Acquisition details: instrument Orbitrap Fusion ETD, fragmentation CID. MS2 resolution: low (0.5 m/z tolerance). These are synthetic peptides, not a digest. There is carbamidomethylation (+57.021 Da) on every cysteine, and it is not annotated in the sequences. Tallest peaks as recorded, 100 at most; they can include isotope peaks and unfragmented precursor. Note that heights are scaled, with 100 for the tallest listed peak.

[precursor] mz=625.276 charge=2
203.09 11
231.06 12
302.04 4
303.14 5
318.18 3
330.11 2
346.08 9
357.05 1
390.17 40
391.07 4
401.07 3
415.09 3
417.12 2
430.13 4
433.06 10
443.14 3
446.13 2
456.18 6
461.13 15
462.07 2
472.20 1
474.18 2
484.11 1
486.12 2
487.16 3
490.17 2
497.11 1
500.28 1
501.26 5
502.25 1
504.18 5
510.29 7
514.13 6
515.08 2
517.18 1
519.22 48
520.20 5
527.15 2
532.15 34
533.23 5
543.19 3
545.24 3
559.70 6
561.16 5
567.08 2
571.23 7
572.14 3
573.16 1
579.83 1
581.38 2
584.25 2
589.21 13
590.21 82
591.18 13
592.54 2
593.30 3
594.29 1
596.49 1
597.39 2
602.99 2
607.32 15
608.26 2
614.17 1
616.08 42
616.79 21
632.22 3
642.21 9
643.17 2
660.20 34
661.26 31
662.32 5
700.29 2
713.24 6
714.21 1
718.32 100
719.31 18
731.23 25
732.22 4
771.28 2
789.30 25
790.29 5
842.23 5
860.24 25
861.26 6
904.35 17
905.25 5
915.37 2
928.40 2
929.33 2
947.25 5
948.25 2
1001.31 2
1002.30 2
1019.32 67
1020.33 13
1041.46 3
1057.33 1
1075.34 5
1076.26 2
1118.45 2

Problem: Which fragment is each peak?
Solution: 303.14 -> y2+, 390.17 -> y3+, 519.22 -> y4+, 590.21 -> y5+, 661.26 -> y6+, 718.32 -> y7+, 789.30 -> y8+, 904.35 -> y9+, 1019.32 -> y10+, 1118.45 -> y11+, 559.70 -> y11++, 231.06 -> b2+, 346.08 -> b3+, 461.13 -> b4+, 532.15 -> b5+, 589.21 -> b6+, 660.20 -> b7+, 731.23 -> b8+, 860.24 -> b9+, 947.25 -> b10+, 1075.34 -> b11+, 700.29 -> y7-H2O+, 1001.31 -> y10-H2O+, 1002.30 -> y10-NH3+, 443.14 -> b4-H2O+, 514.13 -> b5-H2O+, 571.23 -> b6-H2O+, 642.21 -> b7-H2O+, 713.24 -> b8-H2O+, 842.23 -> b9-H2O+, 203.09 -> a2+, 318.18 -> a3+, 433.06 -> a4+, 504.18 -> a5+, 561.16 -> a6+, 632.22 -> a7+, 616.08 -> prec-H2O++, 391.07 -> y3+ 13C, 462.07 -> b4+ 13C, 515.08 -> b5-H2O+ 13C, 520.20 -> y4+ 13C, 533.23 -> b5+ 13C, 591.18 -> y5+ 13C, 662.32 -> y6+ 13C, 714.21 -> b8-H2O+ 13C, 719.31 -> y7+ 13C, 732.22 -> b8+ 13C, 790.29 -> y8+ 13C, 861.26 -> b9+ 13C, 905.25 -> y9+ 13C, 948.25 -> b10+ 13C, 1020.33 -> y10+ 13C, 1076.26 -> b11+ 13C

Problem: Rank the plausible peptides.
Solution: MVDDAGAAESQR [high, 99%]

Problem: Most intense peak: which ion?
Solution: You are looking at y7+ at m/z 718.32, which corresponds to the last 7 residues (GAAESQR), charge 1+.

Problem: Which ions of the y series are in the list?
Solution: y2, y3, y4, y5, y6, y7, y8, y9, y10 and y11.

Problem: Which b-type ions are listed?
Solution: b2, b3, b4, b5, b6, b7, b8, b9, b10 and b11.

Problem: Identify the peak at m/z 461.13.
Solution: The m/z 461.13 peak is b4+, meaning the first 4 residues (MVDD), charge 1+.